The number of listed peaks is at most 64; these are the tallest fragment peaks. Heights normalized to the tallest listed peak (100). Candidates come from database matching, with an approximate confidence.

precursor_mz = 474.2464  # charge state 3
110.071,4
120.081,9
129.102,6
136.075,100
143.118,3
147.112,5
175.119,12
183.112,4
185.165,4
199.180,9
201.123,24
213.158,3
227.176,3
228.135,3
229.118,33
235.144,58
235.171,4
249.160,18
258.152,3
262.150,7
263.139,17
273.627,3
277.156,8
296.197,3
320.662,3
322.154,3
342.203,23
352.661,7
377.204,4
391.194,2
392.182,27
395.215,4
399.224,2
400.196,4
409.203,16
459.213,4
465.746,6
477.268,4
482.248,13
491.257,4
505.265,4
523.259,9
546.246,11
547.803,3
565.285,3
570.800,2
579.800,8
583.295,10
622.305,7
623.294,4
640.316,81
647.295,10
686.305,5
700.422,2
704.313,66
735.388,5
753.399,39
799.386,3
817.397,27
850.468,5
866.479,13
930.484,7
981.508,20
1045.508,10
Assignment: VYLDLLGTSHM[+15.9949]R [0.99]
Mods: oxidation on M11; Chemical formula: C62H101N17O19S; Calculated monoisotopic mass: 1419.7180 Da; Precursor mass error: -0.5 ppm; Share of listed intensity explained: 90%; From protein: FAD Malate-dehydrogenase (MDH-FAD) (TGME49_288500, S8GHC9); Position in protein: 420-431; Organism: Toxoplasma gondii; Neutral mass: 1419.717 Da; Residues the ladder does not order: V1-Y2
What each peak is:
y1 +R	175.119
y2 +M[+15.9949]	322.154
y3 +H	459.213
y4 +S	546.246
y4++	273.627
y5 +T	647.295
y6 +G	704.313
y6++	352.661
y7 +L	817.397
y7++	409.203
y8 +L	930.484
y8++	465.746
y9 +D	1045.508
y9++	523.259
y10++ +L	579.800
b2 +VY	263.139
y3-CH4SO	395.215
y4-CH4SO	482.248
y5-CH4SO	583.295
y6-CH4SO	640.316
y6-H2O	686.305
y6-CH4SO++	320.662
y7-CH4SO	753.399
y7-H2O	799.386
y7-CH4SO++	377.204
y7-H2O++	400.196
y8-CH4SO	866.479
y9-CH4SO	981.508
y9-CH4SO++	491.257
y10-CH4SO++	547.803
y10-H2O++	570.800
a2	235.144
internal LL-CO	199.180
internal LD-CO	201.123
internal LL	227.176
internal LD	229.118
internal YL-CO	249.160
internal YL	277.156
internal LDL	342.203
internal YLD	392.182
internal DLLG	399.224
internal YLDL	505.265
imm. H	110.071
imm. Y	136.075

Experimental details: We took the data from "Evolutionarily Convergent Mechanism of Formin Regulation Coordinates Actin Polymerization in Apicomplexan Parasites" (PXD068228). The biological source of the sample is Toxoplasma gondii ME49. Sample conditions: strain: ME49; extract: in-gel tryptic digest. The digesting enzyme was trypsin. Spectra from Orbitrap Eclipse.